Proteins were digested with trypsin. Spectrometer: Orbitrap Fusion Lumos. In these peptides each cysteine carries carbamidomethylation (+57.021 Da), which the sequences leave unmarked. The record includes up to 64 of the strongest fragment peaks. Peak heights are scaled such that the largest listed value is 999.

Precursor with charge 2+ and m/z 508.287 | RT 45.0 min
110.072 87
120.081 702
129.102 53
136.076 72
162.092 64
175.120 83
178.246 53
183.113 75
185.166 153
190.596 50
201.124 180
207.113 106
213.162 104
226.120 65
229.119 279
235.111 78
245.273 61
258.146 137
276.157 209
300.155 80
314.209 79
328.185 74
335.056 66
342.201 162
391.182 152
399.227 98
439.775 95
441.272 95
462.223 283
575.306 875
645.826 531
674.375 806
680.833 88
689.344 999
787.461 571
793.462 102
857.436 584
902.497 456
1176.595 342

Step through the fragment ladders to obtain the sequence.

Neutral precursor mass: 1014.559 Da, from m/z 508.287 at charge 2+.

y ladder (C-terminus first), start = water + proton (19.018):
y2 276.157: +257.139 = possibly E + K, or R + T
y3 391.182: +115.025 = D
y4 462.223: +71.041 = A
y5 575.306: +113.083 = L/I
y6 674.375: +99.069 = V
y7 787.461: +113.086 = L/I
y8 902.497: +115.036 = D
Intact peptide (MH+) less the final y ion: 113.07 = L/I

Here is the b series, read from the N-terminus and starting from a proton (1.007):
b2 229.119: +228.112 = possibly D + L/I, or E + V, or M + P
b3 342.201: +113.082 = L/I
b4 441.272: +99.071 = V

Putting the steps together: LDLVLAD(257.139 Da). This is not a full sequence. L = Leu or Ile.

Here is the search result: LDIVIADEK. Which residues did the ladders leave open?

Gap 257.139 -> EK (257.138)
The peptide's calculated mass is 1014.560 Da.

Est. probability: 99%
Peaks accounted for:
129.10  y1-H2O
185.17  internal IV-CO
201.12  a2
213.16  internal IV
229.12  b2
258.15  y2-H2O
276.16  y2
300.16  internal IAD
314.21  a3
342.20  b3
391.18  y3
399.23  internal VIAD
441.27  b4
462.22  y4
575.31  y5
674.38  y6
787.46  y7
902.50  y8